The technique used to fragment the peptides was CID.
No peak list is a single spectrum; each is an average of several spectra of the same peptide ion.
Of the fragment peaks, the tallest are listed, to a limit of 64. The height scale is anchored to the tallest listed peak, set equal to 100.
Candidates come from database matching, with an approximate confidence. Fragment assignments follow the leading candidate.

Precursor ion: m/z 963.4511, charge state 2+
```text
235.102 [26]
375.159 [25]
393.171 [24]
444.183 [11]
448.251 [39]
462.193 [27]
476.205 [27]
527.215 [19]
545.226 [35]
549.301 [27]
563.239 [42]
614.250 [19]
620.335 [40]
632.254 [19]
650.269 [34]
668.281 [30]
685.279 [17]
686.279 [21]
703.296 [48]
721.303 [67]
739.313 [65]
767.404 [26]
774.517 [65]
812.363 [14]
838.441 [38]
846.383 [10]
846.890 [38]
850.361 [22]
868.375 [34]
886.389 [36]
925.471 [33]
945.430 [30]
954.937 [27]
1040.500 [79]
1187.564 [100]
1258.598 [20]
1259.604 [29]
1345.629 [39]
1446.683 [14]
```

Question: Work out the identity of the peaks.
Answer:
448.251: y4
549.301: y5 +T
620.335: y6 +A
767.404: y7 +F
838.441: y8 +A
925.471: y9 +S
1040.500: y10 +N[Deamidated]
1187.564: y11 +F
1258.598: y12 +A
1345.629: y13 +S
1446.683: y14 +T
846.383: y17++ +ASS
235.102: b2 +SF
393.171: b4 +AS
668.281: b7 +STS
739.313: b8 +A
886.389: b9 +F
375.159: b4-H2O
462.193: b5-H2O
563.239: b6-H2O
650.269: b7-H2O
721.303: b8-H2O
868.375: b9-H2O
954.937: parent-NH3++
1259.604: y12 isotope

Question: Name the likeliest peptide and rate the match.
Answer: SFASSTSAFN[Deamidated]SAFATAMVK (99%)

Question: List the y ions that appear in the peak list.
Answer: y4, y5, y6, y7, y8, y9, y10, y11, y12, y13, y14 and y17.

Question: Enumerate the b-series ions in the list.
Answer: b2, b4, b7, b8 and b9.

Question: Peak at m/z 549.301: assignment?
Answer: At m/z 549.301 the ion is y5, which denotes the last 5 residues (TAMVK), charge 1+.

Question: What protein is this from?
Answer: Peroxidase 66 (PER66, A5H454), residues 279 to 297.